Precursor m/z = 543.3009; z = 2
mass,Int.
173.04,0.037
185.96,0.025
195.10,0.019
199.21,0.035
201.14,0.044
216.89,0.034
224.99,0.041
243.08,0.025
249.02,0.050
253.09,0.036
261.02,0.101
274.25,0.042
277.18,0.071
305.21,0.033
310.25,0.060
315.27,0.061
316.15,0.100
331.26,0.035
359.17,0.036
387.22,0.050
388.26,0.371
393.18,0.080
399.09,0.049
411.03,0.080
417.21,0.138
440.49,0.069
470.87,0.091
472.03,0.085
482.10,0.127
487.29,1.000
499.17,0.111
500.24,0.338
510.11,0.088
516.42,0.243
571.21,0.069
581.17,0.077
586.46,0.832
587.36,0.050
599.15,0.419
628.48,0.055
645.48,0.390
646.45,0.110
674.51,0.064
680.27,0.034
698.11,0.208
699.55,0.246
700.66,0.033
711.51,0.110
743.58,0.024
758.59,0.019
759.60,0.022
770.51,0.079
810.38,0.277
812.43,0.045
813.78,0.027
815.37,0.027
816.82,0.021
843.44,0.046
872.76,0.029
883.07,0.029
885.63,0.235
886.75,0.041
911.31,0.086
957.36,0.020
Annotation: 274.25 y2, 388.26 y3, 487.29 y4, 586.46 y5, 699.55 y6, 770.51 y7, 885.63 y8, 201.14 b2, 316.15 b3, 387.22 b4, 500.24 b5, 599.15 b6, 812.43 b8, 911.31 b9, 482.10 b5-H2O, 581.17 b6-H2O, 680.27 b7-H2O, 173.04 a2, 359.17 a4, 587.36 y5 iso1, 700.66 y6 iso1, 886.75 y8 iso1
Best match: AEDALVVNVR [99%]
Mods: none
Theoretical neutral mass: 1084.5877 Da
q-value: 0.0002
Protein's organism: Bacillus subtilis
Measured neutral mass: 1084.587 Da

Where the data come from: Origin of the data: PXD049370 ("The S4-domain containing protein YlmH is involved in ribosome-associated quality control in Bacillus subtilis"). Organism: Bacillus subtilis subsp. subtilis str. 168. Sample details: strain: 168; material: cells; medium: LB; extract: anti-FLAG affinity pull-down, in-gel tryptic digest. Peptides were generated by digestion with trypsin. The mass spectrometer was Q Exactive Plus. Fragment tolerance: 0.5 m/z.